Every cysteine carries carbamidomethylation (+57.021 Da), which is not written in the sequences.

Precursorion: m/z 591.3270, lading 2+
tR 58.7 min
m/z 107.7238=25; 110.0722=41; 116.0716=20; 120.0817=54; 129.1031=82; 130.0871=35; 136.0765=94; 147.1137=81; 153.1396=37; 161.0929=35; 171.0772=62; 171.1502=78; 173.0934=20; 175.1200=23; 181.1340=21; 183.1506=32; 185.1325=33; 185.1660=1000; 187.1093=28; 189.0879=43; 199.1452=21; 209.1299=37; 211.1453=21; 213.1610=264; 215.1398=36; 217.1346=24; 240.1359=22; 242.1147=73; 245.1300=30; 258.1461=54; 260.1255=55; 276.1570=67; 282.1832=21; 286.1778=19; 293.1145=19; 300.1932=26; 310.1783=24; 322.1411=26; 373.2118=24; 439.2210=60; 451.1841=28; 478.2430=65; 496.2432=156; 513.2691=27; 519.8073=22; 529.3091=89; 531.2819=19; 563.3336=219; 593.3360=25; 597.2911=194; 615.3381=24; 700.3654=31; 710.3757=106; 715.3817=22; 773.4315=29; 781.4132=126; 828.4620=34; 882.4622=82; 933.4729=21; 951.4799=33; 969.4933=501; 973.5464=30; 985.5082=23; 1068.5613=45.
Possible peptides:
  LVSTALTGYEK [confident, 99%]
Molecular formula: C53H88N12O18 | Calculated mass: 1180.6340 Da | Precursor mass error: +4.6 ppm | Matched intensity: 74% | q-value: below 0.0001
Explained peaks:
147.1137	y1
276.1570	y2
439.2210	y3
496.2432	y4
597.2911	y5
710.3757	y6
781.4132	y7
882.4622	y8
969.4933	y9
1068.5613	y10
213.1610	b2
300.1932	b3
129.1031	y1-H2O
130.0871	y1-NH3
258.1461	y2-H2O
951.4799	y9-H2O
282.1832	b3-H2O
185.1660	a2
161.0929	internal ST-CO
171.0772	internal ST-H2O
173.0934	internal TA
187.1093	internal VS
189.0879	internal ST
215.1398	internal LT
242.1147	internal STA-H2O
260.1255	internal STA
286.1778	internal TAL
293.1145	internal YE
322.1411	internal TGY
373.2118	internal STAL
451.1841	internal TGYE
136.0765	imm Y

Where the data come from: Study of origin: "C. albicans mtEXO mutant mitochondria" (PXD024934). The sample comes from Candida albicans. Sample details: material: isolated mitochondria; extract: FASP trypsin digest. Proteolytic enzyme: trypsin. Fragmentation: HCD; instrument: LTQ Orbitrap Elite.